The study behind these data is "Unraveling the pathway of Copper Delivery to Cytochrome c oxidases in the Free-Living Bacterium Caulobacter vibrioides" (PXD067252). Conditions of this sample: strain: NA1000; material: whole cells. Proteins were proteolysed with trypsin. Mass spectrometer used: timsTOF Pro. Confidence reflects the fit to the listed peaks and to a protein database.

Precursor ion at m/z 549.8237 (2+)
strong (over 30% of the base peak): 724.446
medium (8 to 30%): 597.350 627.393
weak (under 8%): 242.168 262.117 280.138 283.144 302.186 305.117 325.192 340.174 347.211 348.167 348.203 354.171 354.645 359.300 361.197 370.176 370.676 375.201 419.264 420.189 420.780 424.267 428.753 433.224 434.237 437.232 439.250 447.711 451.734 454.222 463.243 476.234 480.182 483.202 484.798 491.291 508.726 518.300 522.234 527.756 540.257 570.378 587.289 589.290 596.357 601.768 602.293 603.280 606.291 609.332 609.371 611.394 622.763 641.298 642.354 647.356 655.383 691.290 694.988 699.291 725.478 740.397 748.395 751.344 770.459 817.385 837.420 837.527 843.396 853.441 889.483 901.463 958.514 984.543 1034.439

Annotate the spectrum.
570.378 (y5) | 627.393 (y6 +G) | 724.446 (y7 +P) | 837.527 (y8 +L) | 419.264 (y8²⁺) | 262.117 (b3 +GGF) | 375.201 (b4 +L) | 642.354 (b7 +PGI) | 439.250 (b9-H2O²⁺) | 424.267 (int PGIR)

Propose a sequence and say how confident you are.
GGFLPGIRPGK
Probability correct: 0.95

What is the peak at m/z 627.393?
m/z 627.393: y6, the last 6 residues (GIRPGK), charge 1+.